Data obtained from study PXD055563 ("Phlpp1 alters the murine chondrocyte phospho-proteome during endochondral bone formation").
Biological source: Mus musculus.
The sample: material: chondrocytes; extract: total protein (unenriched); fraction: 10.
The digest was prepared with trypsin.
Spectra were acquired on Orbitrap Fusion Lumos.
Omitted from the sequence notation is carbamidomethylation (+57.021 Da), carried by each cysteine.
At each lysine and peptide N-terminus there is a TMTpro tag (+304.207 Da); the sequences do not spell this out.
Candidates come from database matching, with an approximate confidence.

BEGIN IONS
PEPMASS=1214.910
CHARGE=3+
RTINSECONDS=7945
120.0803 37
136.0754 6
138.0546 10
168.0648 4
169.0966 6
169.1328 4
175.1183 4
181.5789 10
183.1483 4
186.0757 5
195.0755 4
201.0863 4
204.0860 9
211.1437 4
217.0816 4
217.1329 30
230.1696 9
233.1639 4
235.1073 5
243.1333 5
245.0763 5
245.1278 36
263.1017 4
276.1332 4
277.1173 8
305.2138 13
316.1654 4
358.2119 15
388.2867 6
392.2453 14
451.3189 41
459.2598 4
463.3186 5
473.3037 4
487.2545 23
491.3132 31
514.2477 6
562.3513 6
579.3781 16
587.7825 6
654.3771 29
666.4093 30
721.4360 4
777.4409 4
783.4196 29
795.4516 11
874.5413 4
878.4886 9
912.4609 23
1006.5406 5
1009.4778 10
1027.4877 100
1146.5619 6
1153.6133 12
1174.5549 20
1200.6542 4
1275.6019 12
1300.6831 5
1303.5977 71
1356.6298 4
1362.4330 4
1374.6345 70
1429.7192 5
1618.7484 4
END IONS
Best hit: SVYEEDFEAPFLEMSAEFFQM[Oxidation]ESQK
How sure: 75%
Alternatives: SVYEEDFEAPFLEM[Oxidation]SAEFFQMESQK (confidence 20%)
The site of the modification is ambiguous.
Precursor neutral mass: 3641.708 Da
Fragment matches, taking the likeliest candidate: 120.08 -> imm(F) | 136.08 -> imm(Y) | 169.10 -> int AP | 201.09 -> int EA | 217.08 -> int ES | 217.13 -> int PF-28 | 235.11 -> int DF-28 | 243.13 -> int LE | 245.08 -> int ED | 245.13 -> int PF | 263.10 -> int DF | 276.13 -> int FQ | 277.12 -> int FE | 305.21 -> tag ion | 316.17 -> int APF | 358.21 -> int PFL | 392.25 -> b1 | 451.32 -> y1 | 463.32 -> a2 | 473.30 -> b2-18 | 487.25 -> int PFLE | 491.31 -> b2 | 562.35 -> y2-17 | 579.38 -> y2 | 654.38 -> b3 | 666.41 -> y3 | 777.44 -> y4-18 | 783.42 -> b4 | 795.45 -> y4 | 878.49 -> y5-64 | 912.46 -> b5 | 1006.54 -> y6-64 | 1009.48 -> b6-18 | 1027.49 -> b6 | 1146.56 -> a7 | 1153.61 -> y7-64 | 1174.55 -> b7 | 1275.60 -> a8 | 1300.68 -> y8-64 | 1303.60 -> b8 | 1356.63 -> b9-18 | 1374.63 -> b9 | 1429.72 -> y9-64 | 1618.75 -> b11